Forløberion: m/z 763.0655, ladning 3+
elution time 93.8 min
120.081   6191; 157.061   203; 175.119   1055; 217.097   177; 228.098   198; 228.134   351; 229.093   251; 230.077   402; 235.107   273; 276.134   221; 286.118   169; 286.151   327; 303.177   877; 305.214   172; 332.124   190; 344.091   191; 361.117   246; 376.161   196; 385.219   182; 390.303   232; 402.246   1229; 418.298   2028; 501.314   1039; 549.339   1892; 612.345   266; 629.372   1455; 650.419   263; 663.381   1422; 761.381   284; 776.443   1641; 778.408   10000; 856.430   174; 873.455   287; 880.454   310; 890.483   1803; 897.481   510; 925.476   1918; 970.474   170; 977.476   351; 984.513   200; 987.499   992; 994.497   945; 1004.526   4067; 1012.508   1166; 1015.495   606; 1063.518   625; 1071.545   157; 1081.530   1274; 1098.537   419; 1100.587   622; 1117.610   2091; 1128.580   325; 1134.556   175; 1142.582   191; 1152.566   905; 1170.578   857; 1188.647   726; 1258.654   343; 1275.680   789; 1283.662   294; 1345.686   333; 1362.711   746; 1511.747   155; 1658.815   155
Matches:
1. [TMTpro]-LMNDFSSALNNFQVVQR - 99%
Elemental formula: C94[13C]7H160N26[15N]2O30S
Matched intensity: 92%
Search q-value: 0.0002
Taxon: Rattus norvegicus
Order not shown by the fragments: none
Fragment ions: {"y1": 175.12, "y2": 303.18, "y3": 402.25, "y4": 501.31, "y5": 629.37, "y6": 776.44, "y7": 890.48, "y8": 1004.53, "y9": 1117.61, "y10": 1188.65, "y11": 1275.68, "y12": 1362.71, "b1": 418.30, "b2": 549.34, "b3": 663.38, "b4": 778.41, "b5": 925.48, "b6": 1012.51, "b8": 1170.58, "b9": 1283.66, "b11": 1511.75, "b12": 1658.82, "y2-17": 286.15, "y3-17": 385.22, "y5-17": 612.35, "y7-17": 873.46, "y8-17": 987.50, "y9-17": 1100.59, "y11-17": 1258.65, "y12-17": 1345.69, "b4-17": 761.38, "b6-18": 994.50, "b7-18": 1081.53, "b8-18": 1152.57, "a1": 390.30, "a5": 897.48, "a6": 984.51, "a8": 1142.58, "int. FS-18": 217.10, "int. LN": 228.13, "int. NN": 229.09, "int. ND": 230.08, "int. FS": 235.11, "int. FQ": 276.13, "int. MND": 361.12, "int. NNF": 376.16, "imm. F": 120.08, "intact tag": 305.21}

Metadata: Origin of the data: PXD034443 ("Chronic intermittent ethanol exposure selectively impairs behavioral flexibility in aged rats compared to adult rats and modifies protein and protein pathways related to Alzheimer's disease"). Derived from Rattus norvegicus. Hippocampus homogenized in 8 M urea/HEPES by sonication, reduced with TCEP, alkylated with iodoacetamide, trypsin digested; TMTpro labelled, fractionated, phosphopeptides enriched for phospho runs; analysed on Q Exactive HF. Sample conditions: material: hippocampus; time: aged (70 weeks old at start); tmt mix: ethanol gavage and water gavage rats; fraction: 16. Digested with trypsin. Spectrometer: Q Exactive HF.